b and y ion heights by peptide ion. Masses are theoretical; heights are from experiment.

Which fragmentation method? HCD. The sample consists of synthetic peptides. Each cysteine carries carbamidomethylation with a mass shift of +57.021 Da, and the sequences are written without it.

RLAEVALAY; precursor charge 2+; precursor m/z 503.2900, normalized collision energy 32
182.081:100 "y1"
253.118:45 "y2"
285.174:3 "b5^2"
320.692:12 "b6^2"
377.235:2 "b7^2"
470.272:9 "b4"
569.341:21 "b5"
640.378:81 "b6"
753.462:58 "b7"
824.499:28 "b8"

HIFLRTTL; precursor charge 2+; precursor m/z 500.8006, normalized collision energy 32
132.102:1 "y1"
251.150:26 "b2"
334.206:1 "b5^2"
398.219:2 "b3"
435.253:2 "b7^2"
490.298:4 "y4"
603.382:8 "y5"
750.451:100 "y6"
863.535:42 "y7"

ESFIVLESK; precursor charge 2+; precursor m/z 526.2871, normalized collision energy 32
147.113:13 "y1"
217.082:10 "b2"
234.145:47 "y2"
344.716:1 "y6^2"
363.187:20 "y3"
364.150:6 "b3"
418.250:1 "y7^2"
476.271:55 "y4"
575.340:100 "y5"
688.424:37 "y6"
835.492:19 "y7"
922.524:4 "y8"

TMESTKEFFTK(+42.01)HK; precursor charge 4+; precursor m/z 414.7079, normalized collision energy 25
147.113:32 "y1"
233.095:43 "b2"
278.166:9 "y4^2"
284.172:22 "y2"
425.235:8 "y6^2"
432.231:33 "y10^3"
454.277:29 "y3"
475.245:61 "y11^3"
518.926:100 "y12^3"
553.803:21 "y8^2"
555.325:60 "y4"
604.327:11 "y9^2"
647.843:91 "y10^2"
702.393:24 "y5"
712.364:78 "y11^2"
849.462:7 "y6"
978.504:8 "y7"